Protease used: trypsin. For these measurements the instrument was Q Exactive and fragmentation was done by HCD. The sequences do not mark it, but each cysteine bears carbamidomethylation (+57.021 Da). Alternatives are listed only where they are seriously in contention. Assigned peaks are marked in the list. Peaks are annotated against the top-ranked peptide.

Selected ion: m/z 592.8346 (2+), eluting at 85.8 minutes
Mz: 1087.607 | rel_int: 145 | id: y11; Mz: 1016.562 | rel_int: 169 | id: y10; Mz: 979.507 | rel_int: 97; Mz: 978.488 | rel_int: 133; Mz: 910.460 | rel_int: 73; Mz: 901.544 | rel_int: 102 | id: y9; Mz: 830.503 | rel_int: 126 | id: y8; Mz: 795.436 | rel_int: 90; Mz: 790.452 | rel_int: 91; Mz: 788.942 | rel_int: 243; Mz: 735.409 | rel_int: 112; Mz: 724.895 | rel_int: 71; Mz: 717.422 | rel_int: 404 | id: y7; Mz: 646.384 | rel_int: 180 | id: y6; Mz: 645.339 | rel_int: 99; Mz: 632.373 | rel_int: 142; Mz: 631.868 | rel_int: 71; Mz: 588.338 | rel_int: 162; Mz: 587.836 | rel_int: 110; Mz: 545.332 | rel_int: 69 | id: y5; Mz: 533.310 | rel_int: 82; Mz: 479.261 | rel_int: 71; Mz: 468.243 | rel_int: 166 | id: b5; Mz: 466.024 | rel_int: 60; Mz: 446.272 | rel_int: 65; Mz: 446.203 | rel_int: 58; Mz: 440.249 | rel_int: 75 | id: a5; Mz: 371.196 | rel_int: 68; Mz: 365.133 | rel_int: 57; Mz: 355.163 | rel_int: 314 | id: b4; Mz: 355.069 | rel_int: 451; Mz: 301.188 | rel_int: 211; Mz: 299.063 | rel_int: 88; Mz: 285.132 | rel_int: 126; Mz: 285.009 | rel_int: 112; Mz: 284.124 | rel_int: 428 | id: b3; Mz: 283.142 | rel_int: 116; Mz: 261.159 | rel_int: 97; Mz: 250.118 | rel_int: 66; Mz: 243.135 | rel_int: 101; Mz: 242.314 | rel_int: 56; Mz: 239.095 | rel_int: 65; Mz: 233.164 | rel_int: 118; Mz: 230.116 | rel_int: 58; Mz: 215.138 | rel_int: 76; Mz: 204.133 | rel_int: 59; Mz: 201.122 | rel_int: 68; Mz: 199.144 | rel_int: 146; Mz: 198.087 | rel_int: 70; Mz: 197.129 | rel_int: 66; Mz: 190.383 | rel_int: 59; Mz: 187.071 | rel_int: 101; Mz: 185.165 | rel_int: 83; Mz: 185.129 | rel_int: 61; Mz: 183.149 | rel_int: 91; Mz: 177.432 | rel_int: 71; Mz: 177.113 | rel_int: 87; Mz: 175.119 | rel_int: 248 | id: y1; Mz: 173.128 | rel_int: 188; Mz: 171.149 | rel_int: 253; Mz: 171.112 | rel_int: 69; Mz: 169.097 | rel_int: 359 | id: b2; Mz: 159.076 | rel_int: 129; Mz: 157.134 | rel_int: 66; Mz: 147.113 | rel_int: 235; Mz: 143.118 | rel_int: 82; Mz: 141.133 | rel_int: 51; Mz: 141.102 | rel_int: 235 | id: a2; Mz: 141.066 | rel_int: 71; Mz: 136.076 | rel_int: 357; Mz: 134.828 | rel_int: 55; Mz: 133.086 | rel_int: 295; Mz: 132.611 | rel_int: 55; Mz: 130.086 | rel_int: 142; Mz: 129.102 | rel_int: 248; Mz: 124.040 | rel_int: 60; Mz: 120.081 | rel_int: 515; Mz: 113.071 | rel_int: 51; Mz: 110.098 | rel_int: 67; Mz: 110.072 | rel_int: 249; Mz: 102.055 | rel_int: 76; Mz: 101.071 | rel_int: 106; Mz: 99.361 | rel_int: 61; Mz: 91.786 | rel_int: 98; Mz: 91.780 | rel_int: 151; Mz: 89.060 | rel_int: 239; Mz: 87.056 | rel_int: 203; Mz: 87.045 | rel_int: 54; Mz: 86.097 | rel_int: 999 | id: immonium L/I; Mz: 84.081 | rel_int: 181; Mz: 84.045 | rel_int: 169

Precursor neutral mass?
1183.655 Da; that is (m/z − 1.00728) times 2.

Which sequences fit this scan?
PADALATSLGLR
Posterior probability: 0.99

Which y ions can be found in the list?
y1, y5, y6, y7, y8, y9, y10 and y11.

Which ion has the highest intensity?
The signal at m/z 86.097 is annotated immonium L/I: the immonium ion of leucine or isoleucine.

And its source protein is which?
Histone PARylation factor 1 (Hpf1, Q8CFE2), residues 68 to 79.